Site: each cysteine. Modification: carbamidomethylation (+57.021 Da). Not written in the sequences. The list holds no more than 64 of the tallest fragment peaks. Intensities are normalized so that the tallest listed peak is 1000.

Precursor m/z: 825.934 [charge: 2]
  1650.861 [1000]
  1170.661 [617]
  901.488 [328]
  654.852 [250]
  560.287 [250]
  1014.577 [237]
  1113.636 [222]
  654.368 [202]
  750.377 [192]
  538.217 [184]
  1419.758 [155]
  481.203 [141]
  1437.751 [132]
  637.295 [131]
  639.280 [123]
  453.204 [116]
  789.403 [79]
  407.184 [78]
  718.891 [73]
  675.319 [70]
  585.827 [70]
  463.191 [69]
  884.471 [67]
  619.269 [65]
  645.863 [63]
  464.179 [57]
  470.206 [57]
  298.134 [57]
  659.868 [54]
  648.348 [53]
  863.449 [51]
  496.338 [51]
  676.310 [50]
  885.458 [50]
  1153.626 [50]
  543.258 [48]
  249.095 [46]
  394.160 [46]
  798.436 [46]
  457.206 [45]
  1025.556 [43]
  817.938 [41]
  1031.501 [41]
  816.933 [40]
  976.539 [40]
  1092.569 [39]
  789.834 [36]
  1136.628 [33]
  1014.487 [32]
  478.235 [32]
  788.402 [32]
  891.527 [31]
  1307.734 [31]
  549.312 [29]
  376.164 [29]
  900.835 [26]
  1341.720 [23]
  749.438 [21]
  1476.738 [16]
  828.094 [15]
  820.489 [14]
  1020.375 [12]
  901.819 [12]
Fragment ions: b4-H2O at 463.191; b4 at 481.203; b5 at 538.217; y4-NH3 at 543.258; y4 at 560.287; y10²⁺ at 585.827; b6 at 637.295; y11-NH3²⁺ at 645.863; y11²⁺ at 654.368; y5 at 675.319; y12²⁺ at 718.891; b7 at 750.377; y6 at 788.402; p-H2O²⁺ at 816.933; b8 at 863.449; y7-NH3 at 884.471; y7 at 901.488; b9 at 976.539; y8 at 1014.577; y9 at 1113.636; y10-NH3 at 1153.626; y10 at 1170.661; y11 at 1307.734; y12-NH3 at 1419.758; b13 at 1476.738; p at 1650.861
Proposed sequence: DVEHGVLLLDTFHR, probability 99%
Modifications: none | Monoisotopic mass: 1649.8526 Da | Share of listed intensity explained: 69% | Protein match: Dynein axonemal heavy chain 2 (Dnah2, P0C6F1) | Residues: 519-532 | Organism: Mus musculus | Observed mass: 1649.853 Da

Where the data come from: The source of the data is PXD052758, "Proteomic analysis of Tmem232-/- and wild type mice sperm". The sample was sourced from Mus musculus. Experimental condition: material: sperm from caudal epididymis; time: 8 weeks old; multiplexed genotypes: Tmem232 knockout and wild type. Digestion was done with trypsin. Data acquired on timsTOF Pro. These are deconvoluted peaks, so an ion of higher charge, the precursor included, can appear at its 1+ m/z.